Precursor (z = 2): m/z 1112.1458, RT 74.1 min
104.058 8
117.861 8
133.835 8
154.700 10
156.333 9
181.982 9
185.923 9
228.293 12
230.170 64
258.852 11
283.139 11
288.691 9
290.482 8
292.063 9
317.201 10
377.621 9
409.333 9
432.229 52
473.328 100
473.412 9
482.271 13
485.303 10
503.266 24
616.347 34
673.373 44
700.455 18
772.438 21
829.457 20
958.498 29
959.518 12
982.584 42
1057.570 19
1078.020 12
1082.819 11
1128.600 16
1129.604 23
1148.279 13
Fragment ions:
230.170: intact tag
283.139: internal-PGQ
317.201: b1
432.229: b2
473.328: y2
503.266: b3
616.347: b4
673.373: b5
700.455: y5
772.438: b6
829.457: b7
958.498: b8
982.584: y8
1057.570: b9
1128.600: b10
Best match: [+229.1629]-SDALGVGEVALPGQGGLPK[+229.1629]
Certainty: very high
Other possibilities: none in contention
Elemental formula: C93[13C]8H169N23[15N]2O30 | Protein match: LIM and cysteine-rich domains protein 1 (LMCD1, G1SYM7) | Residues: 191-209

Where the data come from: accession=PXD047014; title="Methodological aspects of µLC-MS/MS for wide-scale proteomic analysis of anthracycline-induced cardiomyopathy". Organism of origin: Oryctolagus cuniculus. Sample conditions: strain: New Zealand White; material: left ventricular myocardium; tmt channels: daunorubicin-treated and saline control, 3 animals each. Peptides were generated by digestion with trypsin. Run on Q Exactive, fragmented with HCD.